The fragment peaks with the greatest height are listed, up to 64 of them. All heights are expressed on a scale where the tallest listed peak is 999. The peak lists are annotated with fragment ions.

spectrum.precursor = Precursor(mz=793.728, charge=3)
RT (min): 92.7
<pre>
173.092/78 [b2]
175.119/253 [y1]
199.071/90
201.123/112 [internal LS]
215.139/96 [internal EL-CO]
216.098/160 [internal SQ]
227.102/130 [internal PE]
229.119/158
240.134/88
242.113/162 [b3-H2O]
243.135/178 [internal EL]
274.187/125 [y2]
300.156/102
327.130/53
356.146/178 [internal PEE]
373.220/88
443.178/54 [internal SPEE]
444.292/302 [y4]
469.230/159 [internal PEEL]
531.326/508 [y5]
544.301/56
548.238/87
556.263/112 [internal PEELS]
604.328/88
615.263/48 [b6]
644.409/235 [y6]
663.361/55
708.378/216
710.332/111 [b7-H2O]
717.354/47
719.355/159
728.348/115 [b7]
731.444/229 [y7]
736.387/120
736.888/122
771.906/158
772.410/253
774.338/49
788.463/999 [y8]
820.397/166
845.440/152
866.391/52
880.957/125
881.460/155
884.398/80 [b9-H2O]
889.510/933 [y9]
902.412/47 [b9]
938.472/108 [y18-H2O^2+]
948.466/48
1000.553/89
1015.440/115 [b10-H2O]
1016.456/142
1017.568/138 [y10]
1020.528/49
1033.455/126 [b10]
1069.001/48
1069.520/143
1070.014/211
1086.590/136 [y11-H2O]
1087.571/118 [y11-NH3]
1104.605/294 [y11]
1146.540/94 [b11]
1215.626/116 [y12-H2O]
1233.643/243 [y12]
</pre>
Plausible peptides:
- ATSPEELSSMIESQTGSLSGIVR	99%
Formula: C98H167N27O39S | Share of listed intensity explained: 67% | Bond coverage: 16 of 22 | Organism: Paracoccus denitrificans | Stretches of unproven order: A1-T2, S3-E6, G20-I21

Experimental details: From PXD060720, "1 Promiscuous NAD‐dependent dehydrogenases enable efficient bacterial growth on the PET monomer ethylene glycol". Derived from Paracoccus denitrificans SD1. Experimental condition: material: cells. Enzyme: trypsin. Instrument: Orbitrap Exploris 480; fragmentation: HCD.